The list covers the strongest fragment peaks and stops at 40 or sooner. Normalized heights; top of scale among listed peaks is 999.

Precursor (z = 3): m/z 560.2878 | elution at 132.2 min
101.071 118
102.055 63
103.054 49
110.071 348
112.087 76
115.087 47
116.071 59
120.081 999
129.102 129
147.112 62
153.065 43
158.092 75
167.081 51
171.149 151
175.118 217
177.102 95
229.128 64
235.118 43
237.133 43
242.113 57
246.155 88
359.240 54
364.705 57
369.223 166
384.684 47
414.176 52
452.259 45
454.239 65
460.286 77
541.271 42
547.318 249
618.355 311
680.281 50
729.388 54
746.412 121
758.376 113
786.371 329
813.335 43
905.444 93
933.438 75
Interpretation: RPAESSTGFQASTIAR, probability 0.99
Modified residues: none
Molecular formula: C70H115N23O25
Bonds covered: 10 of 15
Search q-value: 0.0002
Observed mass: 1677.842 Da
Residues the ladder does not order: R1-E4, S6-G8
Annotation:
101.071 118 Imm-Q
102.055 63 Imm-E
103.054 49 unknown
110.071 348 unknown
112.087 76 Imm-R-NH3
115.087 47 unknown
116.071 59 unknown
120.081 999 Imm-F
129.102 129 unknown
147.112 62 unknown
153.065 43 unknown
158.092 75 y1-NH3
167.081 51 unknown
171.149 151 unknown
175.118 217 y1
177.102 95 unknown
229.128 64 y2-NH3
235.118 43 unknown
237.133 43 b2-NH3
242.113 57 unknown
246.155 88 y2
359.240 54 y3
364.705 57 y7-H2O^2
369.223 166 unknown
384.684 47 b8-H2O^2
414.176 52 unknown
452.259 45 unknown
454.239 65 b4
460.286 77 y4
541.271 42 b5
547.318 249 y5
618.355 311 y6
680.281 50 unknown
729.388 54 y7-NH3
746.412 121 y7
758.376 113 a8
786.371 329 b8
813.335 43 unknown
905.444 93 a9
933.438 75 b9

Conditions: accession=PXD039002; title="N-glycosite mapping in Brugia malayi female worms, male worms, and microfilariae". The sample comes from Brugia malayi. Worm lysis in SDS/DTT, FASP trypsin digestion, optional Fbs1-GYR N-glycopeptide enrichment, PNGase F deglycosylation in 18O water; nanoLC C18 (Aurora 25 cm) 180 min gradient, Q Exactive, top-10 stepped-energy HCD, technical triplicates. Conditions of this sample: material: whole worms; time: adult male; treatment: PNGase F deglycosylation in 18O water; extract: total tryptic peptides (no enrichment). The peptides result from digestion with trypsin. Source instrument: Q Exactive.